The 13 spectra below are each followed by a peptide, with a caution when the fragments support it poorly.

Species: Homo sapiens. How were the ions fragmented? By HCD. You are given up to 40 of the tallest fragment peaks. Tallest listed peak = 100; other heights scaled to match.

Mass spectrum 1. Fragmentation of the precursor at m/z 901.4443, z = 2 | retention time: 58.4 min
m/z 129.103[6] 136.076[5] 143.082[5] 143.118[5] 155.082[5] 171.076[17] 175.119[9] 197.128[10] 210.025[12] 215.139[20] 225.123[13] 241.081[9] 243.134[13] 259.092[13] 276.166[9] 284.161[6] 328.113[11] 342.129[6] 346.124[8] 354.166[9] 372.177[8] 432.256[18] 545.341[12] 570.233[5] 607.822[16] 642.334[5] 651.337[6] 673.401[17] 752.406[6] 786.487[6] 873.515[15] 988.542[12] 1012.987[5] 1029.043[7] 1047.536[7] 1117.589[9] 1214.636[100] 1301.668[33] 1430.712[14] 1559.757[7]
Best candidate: ELEESPEDSIQLGVTR (confidence 0.99)
Chemical formula: C75H124N20O31 | Precursor error: -0.1 ppm | Explained intensity: 80% | Protein's organism: Homo sapiens | Order not fixed by the main ion series: E1-L2, G13-V14
Matched peaks: y1 at 175.119, a2 at 215.139, b2-H2O at 225.123, int EE-H2O at 241.081, b2 at 243.134, int EE at 259.092, y2 at 276.166, int EES-H2O at 328.113, int PED at 342.129, int EES at 346.124, b3-H2O at 354.166, b3 at 372.177, y4 at 432.256, y5 at 545.341, y11++ at 607.822, y12-H2O++ at 642.334, y12++ at 651.337, y6 at 673.401, y7 at 786.487, y8 at 873.515, y9 at 988.542, y10 at 1117.589, y11 at 1214.636, y12 at 1301.668, y13 at 1430.712, y14 at 1559.757

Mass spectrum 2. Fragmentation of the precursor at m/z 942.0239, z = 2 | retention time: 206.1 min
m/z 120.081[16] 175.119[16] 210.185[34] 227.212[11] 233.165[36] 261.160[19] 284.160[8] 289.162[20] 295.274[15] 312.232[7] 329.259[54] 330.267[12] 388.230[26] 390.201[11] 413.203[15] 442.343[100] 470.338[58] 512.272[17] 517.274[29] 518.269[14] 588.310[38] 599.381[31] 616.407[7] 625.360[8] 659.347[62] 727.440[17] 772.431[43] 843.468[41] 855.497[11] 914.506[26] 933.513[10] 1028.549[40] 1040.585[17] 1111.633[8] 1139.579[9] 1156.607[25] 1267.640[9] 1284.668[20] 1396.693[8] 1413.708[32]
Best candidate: LR(+0.98)SLQEQLAALAAELQQ (confidence 0.70); alternatively LRSLQEQ(+0.98)LAALAAELQQ (confidence 0.10); alternatively LRSLQ(+0.98)EQLAALAAELQQ (confidence 0.05); alternatively another sequence or form (confidence 0.15)
Matched peaks (top candidate): y3 at 388.230, y4 at 517.274, y5 at 588.310, y6 at 659.347, y7 at 772.431, y8 at 843.468, y9 at 914.506, precursor-NH3++ at 933.513, b9 at 1040.585, b10 at 1111.633

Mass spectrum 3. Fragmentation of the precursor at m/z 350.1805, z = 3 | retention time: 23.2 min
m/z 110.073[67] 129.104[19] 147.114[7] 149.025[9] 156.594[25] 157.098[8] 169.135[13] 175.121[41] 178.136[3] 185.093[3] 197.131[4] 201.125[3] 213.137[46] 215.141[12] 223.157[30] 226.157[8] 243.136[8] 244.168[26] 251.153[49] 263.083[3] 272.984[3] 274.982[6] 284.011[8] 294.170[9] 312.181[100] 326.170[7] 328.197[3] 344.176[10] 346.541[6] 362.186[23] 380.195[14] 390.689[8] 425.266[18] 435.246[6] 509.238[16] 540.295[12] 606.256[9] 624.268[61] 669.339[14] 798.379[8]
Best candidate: HLEEDIHR (confidence 0.99)
Chemical formula: C44H69N15O15 | Precursor error: +9.4 ppm | Explained intensity: 82% | Protein's organism: Homo sapiens | Order not fixed by the main ion series: H1-L2
Matched peaks: H immonium at 110.073, y2++ at 156.594, y2++ M+1 at 157.098, y1 at 175.121, y3++ at 213.137, int LE-CO at 215.141, a2 at 223.157, int LE at 243.136, b2 at 251.153, y2-H2O at 294.170, y2 at 312.181, y5-H2O++ at 326.170, precursor-H2O+++ at 344.176, b3-H2O at 362.186, b3 at 380.195, y6-H2O++ at 390.689, y3 at 425.266, b4 at 509.238, y4 at 540.295, b5-H2O at 606.256, b5 at 624.268, y5 at 669.339, y6 at 798.379

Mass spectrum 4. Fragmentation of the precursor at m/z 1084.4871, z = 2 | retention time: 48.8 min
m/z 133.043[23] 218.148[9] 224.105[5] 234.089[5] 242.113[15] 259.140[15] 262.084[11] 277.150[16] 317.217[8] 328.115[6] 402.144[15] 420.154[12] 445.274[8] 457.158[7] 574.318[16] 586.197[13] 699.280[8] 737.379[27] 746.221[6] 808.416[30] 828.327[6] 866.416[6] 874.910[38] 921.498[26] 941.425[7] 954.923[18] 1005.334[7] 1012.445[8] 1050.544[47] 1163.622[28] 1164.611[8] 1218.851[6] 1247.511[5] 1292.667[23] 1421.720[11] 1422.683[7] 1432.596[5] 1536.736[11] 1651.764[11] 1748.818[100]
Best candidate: ASTC(+57.02)PDDEEIELAYEQVAK (confidence 0.99)
Chemical formula: C91H142N22O37S | Precursor error: -1.4 ppm | Explained intensity: 83% | Protein's organism: Homo sapiens | Order not fixed by the main ion series: A1-T3, A18-K19
Matched peaks: C(cam) immonium at 133.043, y2 at 218.148, int TC(+57.02)-CO at 234.089, b3-H2O at 242.113, int TC(+57.02) at 262.084, y3 at 317.217, int PDD at 328.115, b4-H2O at 402.144, b4 at 420.154, y4 at 445.274, y5 at 574.318, int PDDEE at 586.197, int PDDEEI at 699.280, y6 at 737.379, y7 at 808.416, y15++ at 874.910, y8 at 921.498, y16++ at 954.923, b9 at 1005.334, y9 at 1050.544, y10 at 1163.622, y11 at 1292.667, y12 at 1421.720, y13 at 1536.736, y14 at 1651.764, y15 at 1748.818

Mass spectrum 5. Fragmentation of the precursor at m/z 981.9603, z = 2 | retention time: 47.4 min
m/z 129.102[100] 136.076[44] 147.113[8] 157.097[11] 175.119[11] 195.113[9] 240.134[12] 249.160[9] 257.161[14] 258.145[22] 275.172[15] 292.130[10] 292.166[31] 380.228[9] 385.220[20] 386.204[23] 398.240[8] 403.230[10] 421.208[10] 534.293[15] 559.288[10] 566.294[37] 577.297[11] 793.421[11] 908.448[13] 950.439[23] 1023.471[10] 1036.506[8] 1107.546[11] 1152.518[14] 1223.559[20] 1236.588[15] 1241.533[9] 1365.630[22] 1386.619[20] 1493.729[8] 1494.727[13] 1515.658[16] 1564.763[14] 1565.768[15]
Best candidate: (+43.01)-LYKEYAEDDNIYQQK (confidence 0.99)
Chemical formula: C87H127N21O31 | Precursor error: +2.7 ppm | Explained intensity: 69% | Protein's organism: Homo sapiens | Order not fixed by the main ion series: Y2-K3, N10-I11
Matched peaks: a1 at 129.102, Y immonium at 136.076, y1 at 147.113, b1 at 157.097, y2-H2O at 257.161, y2-NH3 at 258.145, y2 at 275.172, int YQ at 292.130, a2 at 292.166, y3-H2O at 385.220, y3-NH3 at 386.204, y3 at 403.230, int YKE at 421.208, b4-H2O at 559.288, y4 at 566.294, b4 at 577.297, y6 at 793.421, y7 at 908.448, y8 at 1023.471, y9 at 1152.518, y10 at 1223.559, y11 at 1386.619, y12 at 1515.658

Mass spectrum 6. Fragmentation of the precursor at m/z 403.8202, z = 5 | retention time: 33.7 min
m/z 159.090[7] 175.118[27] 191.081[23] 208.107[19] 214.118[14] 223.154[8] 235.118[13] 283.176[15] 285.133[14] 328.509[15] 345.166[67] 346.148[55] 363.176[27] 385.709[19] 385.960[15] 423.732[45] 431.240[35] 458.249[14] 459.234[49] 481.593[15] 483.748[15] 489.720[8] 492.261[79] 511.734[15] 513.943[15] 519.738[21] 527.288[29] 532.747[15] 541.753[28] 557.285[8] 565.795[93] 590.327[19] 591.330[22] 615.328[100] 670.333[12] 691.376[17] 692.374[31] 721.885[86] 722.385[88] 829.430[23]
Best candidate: QPHLPGGVVFHYRPGPTR (confidence 0.99)
Chemical formula: C93H139N29O22 | Precursor error: -0.2 ppm | Explained intensity: 76% | Protein's organism: Homo sapiens | Order not fixed by the main ion series: Q1-H3, G6-V8, Y12-R13, P14-T17
Matched peaks: y1 at 175.118, b2-H2O at 208.107, int GGV at 214.118, int PH at 235.118, int FH at 285.133, y8+++ at 328.509, b3-H2O at 345.166, b3-NH3 at 346.148, b3 at 363.176, y7++ at 423.732, b4-H2O at 458.249, b4-NH3 at 459.234, y13+++ at 481.593, y8-NH3++ at 483.748, y8++ at 492.261, y14+++ at 513.943, y5 at 527.288, y9-NH3++ at 557.285, y9++ at 565.795, y10++ at 615.328, b7-NH3 at 670.333, y13++ at 721.885, y13++ M+1 at 722.385, y7-NH3 at 829.430

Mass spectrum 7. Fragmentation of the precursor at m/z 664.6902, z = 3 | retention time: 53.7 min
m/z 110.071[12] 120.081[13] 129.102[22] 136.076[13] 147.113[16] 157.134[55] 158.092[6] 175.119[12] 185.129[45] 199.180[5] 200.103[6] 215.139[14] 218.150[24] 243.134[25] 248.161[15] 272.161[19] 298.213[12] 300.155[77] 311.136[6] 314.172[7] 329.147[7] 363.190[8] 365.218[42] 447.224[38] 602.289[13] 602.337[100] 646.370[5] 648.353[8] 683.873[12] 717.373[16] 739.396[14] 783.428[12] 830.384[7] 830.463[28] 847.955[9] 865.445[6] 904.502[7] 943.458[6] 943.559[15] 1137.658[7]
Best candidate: ALLEAQAGTGHIIDPATSAR (confidence 0.60); alternatively another sequence or form (confidence 0.40)
Matched peaks: H immonium at 110.071, a2 at 157.134, y1-NH3 at 158.092, y1 at 175.119, b2 at 185.129, b3 at 298.213, int EAQ-H2O at 311.136, int LEA at 314.172, int EAQ at 329.147, y6 at 602.337, b18-NH3++ at 865.445

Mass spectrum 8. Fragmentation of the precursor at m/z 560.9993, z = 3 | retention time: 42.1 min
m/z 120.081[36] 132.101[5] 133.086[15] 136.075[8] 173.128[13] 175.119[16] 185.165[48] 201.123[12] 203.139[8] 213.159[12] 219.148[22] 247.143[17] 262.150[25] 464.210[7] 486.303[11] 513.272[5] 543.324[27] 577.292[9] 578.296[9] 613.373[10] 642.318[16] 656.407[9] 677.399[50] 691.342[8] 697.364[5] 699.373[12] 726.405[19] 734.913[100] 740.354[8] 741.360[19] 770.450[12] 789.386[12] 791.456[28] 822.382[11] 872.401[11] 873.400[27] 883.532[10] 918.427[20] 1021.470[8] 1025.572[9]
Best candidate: VIDQSRVLNLGPITR (confidence 0.99)
Chemical formula: C73H129N23O22 | Precursor error: +4.6 ppm | Explained intensity: 53% | Protein's organism: Homo sapiens | Order not fixed by the main ion series: S5-R6, P12-T14
Matched peaks: y1 at 175.119, a2 at 185.165, b2 at 213.159, y4 at 486.303, y5 at 543.324, y11++ at 613.373, y6 at 656.407, y12++ at 677.399, b6 at 699.373, y13-NH3++ at 726.405, y13++ at 734.913, y7 at 770.450, y14++ at 791.456, y8 at 883.532, b9 at 1025.572

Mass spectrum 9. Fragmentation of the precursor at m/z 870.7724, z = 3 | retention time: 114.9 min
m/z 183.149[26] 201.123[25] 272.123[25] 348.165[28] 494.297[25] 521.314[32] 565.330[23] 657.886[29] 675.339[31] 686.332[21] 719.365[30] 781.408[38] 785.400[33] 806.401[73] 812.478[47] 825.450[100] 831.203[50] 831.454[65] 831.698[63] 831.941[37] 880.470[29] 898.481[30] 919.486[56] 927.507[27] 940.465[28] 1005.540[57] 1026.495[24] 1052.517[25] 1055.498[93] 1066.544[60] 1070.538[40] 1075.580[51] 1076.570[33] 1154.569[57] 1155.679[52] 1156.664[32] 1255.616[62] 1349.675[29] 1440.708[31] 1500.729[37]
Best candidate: EEGKEILVGDVGQTVDDPYATFVK as its M+1 isotope (confidence 0.90)
Chemical formula: C116H181N27O41 | Explained intensity: 40% | Protein's organism: Homo sapiens | Order not fixed by the main ion series: E1-I6, L7-V8, G9-D10, G12-Q13, P18-Y19, T21-K24
Matched peaks: int VGD at 272.123, y4 at 494.297, y5 at 565.330, b6 at 686.332, b14-H2O++ at 719.365, b7-H2O at 781.408, y7 at 825.450, b8-H2O at 880.470, b8 at 898.481, y8 at 940.465, b10-H2O at 1052.517, y9 at 1055.498, b10 at 1070.538, y10 at 1154.569, y11 at 1255.616, y13 at 1440.708

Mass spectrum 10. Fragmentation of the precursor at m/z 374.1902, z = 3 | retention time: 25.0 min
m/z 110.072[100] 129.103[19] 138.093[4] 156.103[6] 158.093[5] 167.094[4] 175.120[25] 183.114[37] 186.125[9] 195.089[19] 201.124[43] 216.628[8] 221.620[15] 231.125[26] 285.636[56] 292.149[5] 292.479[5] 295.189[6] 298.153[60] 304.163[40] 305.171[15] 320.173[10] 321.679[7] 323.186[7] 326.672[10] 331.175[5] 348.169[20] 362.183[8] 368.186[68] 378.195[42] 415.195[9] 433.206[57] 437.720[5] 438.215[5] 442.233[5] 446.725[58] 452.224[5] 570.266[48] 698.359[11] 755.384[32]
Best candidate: EVHGKHEER (confidence 0.99)
Chemical formula: C46H73N17O16 | Precursor error: +5.9 ppm | Explained intensity: 80% | Protein's organism: Homo sapiens | Order not fixed by the main ion series: none
Matched peaks: H immonium at 110.072, y1-NH3 at 158.093, int HG-CO at 167.094, y1 at 175.120, int GK at 186.125, int HG at 195.089, a2 at 201.124, y4++ at 285.636, y7+++ at 298.153, y2 at 304.163, int HGK at 323.186, y8+++ at 331.175, b3-H2O at 348.169, precursor-H2O+++ at 368.186, y6++ at 378.195, y3-H2O at 415.195, y3 at 433.206, y7-H2O++ at 437.720, y7-NH3++ at 438.215, y7++ at 446.725, int GKHE at 452.224, y4 at 570.266, y5 at 698.359, y6 at 755.384

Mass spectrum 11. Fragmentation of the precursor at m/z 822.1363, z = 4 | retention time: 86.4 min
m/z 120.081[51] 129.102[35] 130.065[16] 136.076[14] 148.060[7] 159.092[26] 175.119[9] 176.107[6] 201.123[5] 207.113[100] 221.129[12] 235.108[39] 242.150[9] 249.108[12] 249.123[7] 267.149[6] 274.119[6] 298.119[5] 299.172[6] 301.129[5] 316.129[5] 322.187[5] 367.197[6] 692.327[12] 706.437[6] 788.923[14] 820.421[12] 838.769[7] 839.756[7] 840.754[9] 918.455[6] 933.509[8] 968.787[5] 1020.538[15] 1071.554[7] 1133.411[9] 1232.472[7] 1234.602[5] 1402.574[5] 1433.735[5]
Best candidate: SFFTDDDKQDHLSWEWNLSIKKEWTE as its M+1 isotope (confidence 0.90)
Chemical formula: C150H210N36O48 | Explained intensity: 63% | Protein's organism: Homo sapiens | Order not fixed by the main ion series: S1-F2, F3-L12, S13-E15, W16-L18, K22-W24
Matched peaks: F immonium at 120.081, y1 at 148.060, W immonium at 159.092, int LS at 201.123, a2 at 207.113, int FT-CO at 221.129, b2 at 235.108, y2 at 249.108, int FT at 249.123, int SW at 274.119, int WE-H2O at 298.119, int WN at 301.129, int WE at 316.129, y5 at 692.327, y6 at 820.421, y14++ at 918.455, y7 at 933.509, y8 at 1020.538, y11 at 1433.735

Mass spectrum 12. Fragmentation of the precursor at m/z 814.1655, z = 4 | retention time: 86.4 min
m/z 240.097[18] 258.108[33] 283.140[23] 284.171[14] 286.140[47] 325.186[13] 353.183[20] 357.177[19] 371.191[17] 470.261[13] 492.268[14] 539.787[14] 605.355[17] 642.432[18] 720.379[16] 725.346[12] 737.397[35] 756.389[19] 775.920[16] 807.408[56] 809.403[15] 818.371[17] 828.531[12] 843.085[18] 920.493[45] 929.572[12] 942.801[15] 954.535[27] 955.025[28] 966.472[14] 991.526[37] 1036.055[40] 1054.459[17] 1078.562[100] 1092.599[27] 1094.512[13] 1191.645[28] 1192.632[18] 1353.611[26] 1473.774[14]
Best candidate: KKVADALTN(+0.98)AVAHVDDMPNALSALSDLHAHK (confidence 0.75); alternatively KKVADALTNAVAHVDDMPNALSALSDLHAHK as its M+1 isotope (confidence 0.10)
Protein's organism: Homo sapiens
Matched peaks (top candidate): int ADA at 258.108, int PNA at 283.140, y2 at 284.171, int VAD at 286.140, int VADA at 357.177, int ADAL at 371.191, y4 at 492.268, y10++ at 539.787, y5 at 605.355, y6 at 720.379, y14++ at 737.397, y7 at 807.408, y8 at 920.493, y9 at 991.526, y10 at 1078.562, y11 at 1191.645, y14 at 1473.774

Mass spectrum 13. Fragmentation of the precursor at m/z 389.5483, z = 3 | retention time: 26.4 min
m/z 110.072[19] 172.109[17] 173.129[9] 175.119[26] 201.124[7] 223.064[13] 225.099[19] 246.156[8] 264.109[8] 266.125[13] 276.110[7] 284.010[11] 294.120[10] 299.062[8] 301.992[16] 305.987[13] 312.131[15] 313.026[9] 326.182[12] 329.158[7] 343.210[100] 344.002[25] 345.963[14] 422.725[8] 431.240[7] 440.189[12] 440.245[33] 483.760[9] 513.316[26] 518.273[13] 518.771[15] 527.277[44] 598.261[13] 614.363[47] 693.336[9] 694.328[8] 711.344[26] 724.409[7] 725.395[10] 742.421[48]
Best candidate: ISSHQTGIPAR (confidence 0.99)
Chemical formula: C49H83N17O16 | Precursor error: +2.3 ppm | Explained intensity: 78% | Protein's organism: Homo sapiens | Order not fixed by the main ion series: none
Matched peaks: H immonium at 110.072, y3++ at 172.109, a2 at 173.129, y1 at 175.119, b2 at 201.124, int SH at 225.099, y2 at 246.156, int HQ at 266.125, int SSH-H2O at 294.120, int SSH at 312.131, y3-NH3 at 326.182, y3 at 343.210, y8-H2O++ at 431.240, int SSHQ at 440.189, y8++ at 440.245, y9++ at 483.760, y5 at 513.316, y10-H2O++ at 518.273, y10-H2O++ M+1 at 518.771, y10++ at 527.277, y6 at 614.363, b7-H2O at 693.336, b7 at 711.344, y7-H2O at 724.409, y7-NH3 at 725.395, y7 at 742.421